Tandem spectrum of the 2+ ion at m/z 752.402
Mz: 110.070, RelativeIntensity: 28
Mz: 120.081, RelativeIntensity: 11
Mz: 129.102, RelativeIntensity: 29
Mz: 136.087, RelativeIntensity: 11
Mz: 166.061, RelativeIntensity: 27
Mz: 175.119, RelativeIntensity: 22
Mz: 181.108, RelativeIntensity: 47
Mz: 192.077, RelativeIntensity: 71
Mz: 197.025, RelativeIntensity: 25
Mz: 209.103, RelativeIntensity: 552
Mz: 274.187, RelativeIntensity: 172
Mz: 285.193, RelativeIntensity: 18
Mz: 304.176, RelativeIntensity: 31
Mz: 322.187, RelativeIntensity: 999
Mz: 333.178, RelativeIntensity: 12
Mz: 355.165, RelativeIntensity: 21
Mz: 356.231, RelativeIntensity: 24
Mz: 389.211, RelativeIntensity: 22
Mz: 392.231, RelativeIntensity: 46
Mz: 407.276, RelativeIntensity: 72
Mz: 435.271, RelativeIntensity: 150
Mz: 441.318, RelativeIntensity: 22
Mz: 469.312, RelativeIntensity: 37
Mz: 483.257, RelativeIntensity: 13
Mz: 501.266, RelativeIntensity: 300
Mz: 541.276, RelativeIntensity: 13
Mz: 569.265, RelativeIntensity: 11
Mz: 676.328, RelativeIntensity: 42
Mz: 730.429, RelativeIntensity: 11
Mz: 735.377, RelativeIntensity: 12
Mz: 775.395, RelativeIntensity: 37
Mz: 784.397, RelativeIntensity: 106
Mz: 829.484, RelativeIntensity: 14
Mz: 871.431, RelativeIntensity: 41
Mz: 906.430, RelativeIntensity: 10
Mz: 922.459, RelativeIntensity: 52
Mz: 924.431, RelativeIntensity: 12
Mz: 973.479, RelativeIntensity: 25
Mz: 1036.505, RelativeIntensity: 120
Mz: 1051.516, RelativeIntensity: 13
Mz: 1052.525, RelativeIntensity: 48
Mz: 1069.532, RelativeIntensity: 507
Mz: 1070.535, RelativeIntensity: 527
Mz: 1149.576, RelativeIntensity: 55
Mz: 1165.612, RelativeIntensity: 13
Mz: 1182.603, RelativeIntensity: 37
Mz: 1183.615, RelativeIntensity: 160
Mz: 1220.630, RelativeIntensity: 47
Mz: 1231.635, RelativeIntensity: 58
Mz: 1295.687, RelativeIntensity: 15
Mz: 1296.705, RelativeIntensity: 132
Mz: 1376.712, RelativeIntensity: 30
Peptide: AHLIPTSPWPAGEK (prob. 99%)
Mods: none | Theoretical neutral mass: 1502.7882 Da | Share of listed intensity explained: 70% | Backbone bonds with an ion: 7 of 13 | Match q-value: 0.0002 | From protein: FAS1 domain-containing protein (SMACR_05783, A0A8S8ZEW8) | Organism: Sordaria macrospora | Neutral mass: 1502.789 Da | Order not fixed by the main ion series: A1-H2, P5-T6, P8-W9, P10-A11, G12-K14
Peak identities: b3 at 322.187, b2 at 209.103, y10 isotope at 1070.535, y10 at 1069.532, y5 at 501.266, b4 at 435.271, y7 at 784.397, a4 at 407.276, a2 at 181.108, y8 at 871.431, b3-H2O at 304.176, y1-H2O at 129.102, imm(H) at 110.070, y10-H2O at 1051.516, y5-H2O at 483.257, y3 at 333.178

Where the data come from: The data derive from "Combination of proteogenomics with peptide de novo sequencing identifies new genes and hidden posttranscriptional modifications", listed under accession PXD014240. Source species: Sordaria macrospora. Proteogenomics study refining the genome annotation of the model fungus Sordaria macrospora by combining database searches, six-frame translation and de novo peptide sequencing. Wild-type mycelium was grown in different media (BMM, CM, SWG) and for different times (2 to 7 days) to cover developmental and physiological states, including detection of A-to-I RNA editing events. The enzyme used for digestion was trypsin.